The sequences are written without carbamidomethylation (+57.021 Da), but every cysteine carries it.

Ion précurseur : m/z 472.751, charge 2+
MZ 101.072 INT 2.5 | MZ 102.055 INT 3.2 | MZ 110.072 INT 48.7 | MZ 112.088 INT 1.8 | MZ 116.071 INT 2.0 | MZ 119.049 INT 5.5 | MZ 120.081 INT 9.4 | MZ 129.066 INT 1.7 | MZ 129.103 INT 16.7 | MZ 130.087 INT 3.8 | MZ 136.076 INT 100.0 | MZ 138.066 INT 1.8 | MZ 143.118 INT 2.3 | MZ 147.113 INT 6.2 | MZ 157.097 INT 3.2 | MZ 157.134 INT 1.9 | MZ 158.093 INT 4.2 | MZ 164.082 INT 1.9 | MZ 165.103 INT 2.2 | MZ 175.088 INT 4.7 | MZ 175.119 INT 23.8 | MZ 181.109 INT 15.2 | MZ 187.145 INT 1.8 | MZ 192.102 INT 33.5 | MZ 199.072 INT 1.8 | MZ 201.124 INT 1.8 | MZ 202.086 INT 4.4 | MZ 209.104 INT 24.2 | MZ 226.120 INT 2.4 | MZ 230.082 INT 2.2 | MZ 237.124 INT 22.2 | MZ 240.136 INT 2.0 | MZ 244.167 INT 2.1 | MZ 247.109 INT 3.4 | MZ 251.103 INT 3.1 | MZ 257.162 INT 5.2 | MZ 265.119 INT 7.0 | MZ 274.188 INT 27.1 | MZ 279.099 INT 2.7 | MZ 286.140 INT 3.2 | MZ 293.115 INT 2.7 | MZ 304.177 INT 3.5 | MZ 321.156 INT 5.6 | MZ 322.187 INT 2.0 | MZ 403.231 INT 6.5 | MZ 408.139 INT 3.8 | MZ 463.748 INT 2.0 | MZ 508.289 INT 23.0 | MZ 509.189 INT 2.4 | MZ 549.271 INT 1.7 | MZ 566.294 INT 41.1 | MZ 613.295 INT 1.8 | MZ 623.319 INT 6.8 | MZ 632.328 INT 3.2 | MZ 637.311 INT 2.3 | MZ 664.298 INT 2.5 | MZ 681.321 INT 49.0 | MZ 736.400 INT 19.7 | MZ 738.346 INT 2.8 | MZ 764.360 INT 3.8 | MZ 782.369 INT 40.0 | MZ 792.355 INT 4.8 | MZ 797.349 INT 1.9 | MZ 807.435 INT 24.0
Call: unknown
Observed mass: 943.487 Da

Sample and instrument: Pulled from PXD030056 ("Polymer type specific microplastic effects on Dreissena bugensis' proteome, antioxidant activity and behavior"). Sample from Dreissena rostriformis bugensis. Peptides were generated by digestion with trypsin. Spectrometer: Q Exactive HF-X.